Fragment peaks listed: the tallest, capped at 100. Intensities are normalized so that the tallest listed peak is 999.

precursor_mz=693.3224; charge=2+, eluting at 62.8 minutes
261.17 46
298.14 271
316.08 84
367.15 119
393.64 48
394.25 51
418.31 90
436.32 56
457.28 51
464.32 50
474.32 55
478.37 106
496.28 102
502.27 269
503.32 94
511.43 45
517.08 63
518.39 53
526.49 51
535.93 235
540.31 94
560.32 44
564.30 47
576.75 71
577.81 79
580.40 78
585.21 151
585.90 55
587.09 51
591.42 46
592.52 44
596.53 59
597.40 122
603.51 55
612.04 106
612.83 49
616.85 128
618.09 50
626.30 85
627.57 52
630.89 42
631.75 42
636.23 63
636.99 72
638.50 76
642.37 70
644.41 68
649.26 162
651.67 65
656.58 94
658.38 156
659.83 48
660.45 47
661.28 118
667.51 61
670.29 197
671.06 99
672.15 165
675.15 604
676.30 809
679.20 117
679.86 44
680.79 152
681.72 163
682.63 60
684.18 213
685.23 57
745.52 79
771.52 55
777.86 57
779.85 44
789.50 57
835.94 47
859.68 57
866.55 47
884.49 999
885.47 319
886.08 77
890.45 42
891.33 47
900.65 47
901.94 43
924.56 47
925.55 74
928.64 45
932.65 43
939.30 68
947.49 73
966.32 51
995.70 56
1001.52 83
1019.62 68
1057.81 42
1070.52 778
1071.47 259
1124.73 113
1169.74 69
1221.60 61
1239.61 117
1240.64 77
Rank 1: DTVWWTTEGYK
ID confidence: 99%
Molecular formula: C65H88N14O20
Monoisotopic mass: 1384.6299 Da
Precursor mass error: +0.2 ppm
Share of listed intensity explained: 43%
Cleavages seen: 6 of 10
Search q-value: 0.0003
Source protein: Phosphoenolpyruvate carboxykinase (ATP) (pckA, A0A1M6AEM9)
Position in protein: 74-84
Protein's organism: Butyrivibrio fibrisolvens
Ions assigned:
- y7, 884.49
- y8, 1070.52
- y7 M+1, 885.47
- b3-H2O, 298.14
- b4, 502.27
- y8 M+1, 1071.47
- y8²⁺, 535.93
- precursor-H2O²⁺, 684.18
- b5-H2O, 670.29
- y5, 597.40
- y3, 367.15
- b10, 1239.61
- y4-H2O, 478.37
- y4, 496.28
- b4 M+1, 503.32
- b3, 316.08
- b8-H2O, 1001.52
- y5-NH3, 580.40
- b10 M+1, 1240.64
- b8, 1019.62
- b10-H2O, 1221.60
- b6, 789.50
- a4, 474.32
- y7-H2O, 866.55
- b7, 890.45

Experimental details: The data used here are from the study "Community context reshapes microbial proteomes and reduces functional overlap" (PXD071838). The proteins had been digested by trypsin. Ions fragmented via CID. Fragment m/z values are accurate only to about 0.5.